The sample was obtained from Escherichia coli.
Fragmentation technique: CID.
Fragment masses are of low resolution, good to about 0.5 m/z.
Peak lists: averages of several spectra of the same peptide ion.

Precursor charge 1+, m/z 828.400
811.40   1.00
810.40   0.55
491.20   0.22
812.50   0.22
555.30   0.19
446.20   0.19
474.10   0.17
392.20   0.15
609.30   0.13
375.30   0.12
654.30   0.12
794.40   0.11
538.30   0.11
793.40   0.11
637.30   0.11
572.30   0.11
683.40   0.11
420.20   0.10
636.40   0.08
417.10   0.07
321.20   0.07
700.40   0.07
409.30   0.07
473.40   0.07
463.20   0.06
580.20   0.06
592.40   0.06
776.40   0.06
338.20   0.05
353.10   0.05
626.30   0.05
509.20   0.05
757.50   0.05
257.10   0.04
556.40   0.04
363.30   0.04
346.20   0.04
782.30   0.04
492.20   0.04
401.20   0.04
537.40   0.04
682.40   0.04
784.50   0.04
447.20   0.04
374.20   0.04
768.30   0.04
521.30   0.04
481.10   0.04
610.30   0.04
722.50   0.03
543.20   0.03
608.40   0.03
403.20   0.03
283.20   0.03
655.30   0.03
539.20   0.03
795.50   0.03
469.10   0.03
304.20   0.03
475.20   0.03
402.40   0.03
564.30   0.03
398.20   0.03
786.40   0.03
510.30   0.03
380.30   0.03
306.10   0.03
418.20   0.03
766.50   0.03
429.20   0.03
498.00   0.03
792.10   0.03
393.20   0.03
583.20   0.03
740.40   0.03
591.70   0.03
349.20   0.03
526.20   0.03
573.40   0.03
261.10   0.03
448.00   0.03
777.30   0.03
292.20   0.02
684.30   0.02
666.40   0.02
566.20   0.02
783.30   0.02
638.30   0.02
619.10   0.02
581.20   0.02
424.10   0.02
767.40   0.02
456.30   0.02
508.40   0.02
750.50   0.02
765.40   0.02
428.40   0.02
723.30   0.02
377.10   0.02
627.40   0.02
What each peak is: [(392.20, "a4 or y3-NH3"), (420.20, "b4"), (491.20, "b5"), (492.20, "b5 13C"), (555.30, "y4-NH3"), (556.40, "y4-NH3 13C"), (572.30, "y4"), (573.40, "y4 13C"), (636.40, "b6-H2O"), (654.30, "b6"), (655.30, "b6 13C"), (810.40, "p-H2O"), (811.40, "p-NH3")]
Call: AGQYAYR
ID confidence: 99%
Modifications: none | Matched intensity: 40% | From protein: Large ribosomal subunit protein bL20 (rplT, P0A7L3) | Residues: 42-48 | Residues whose order the peaks leave open: A1-Q3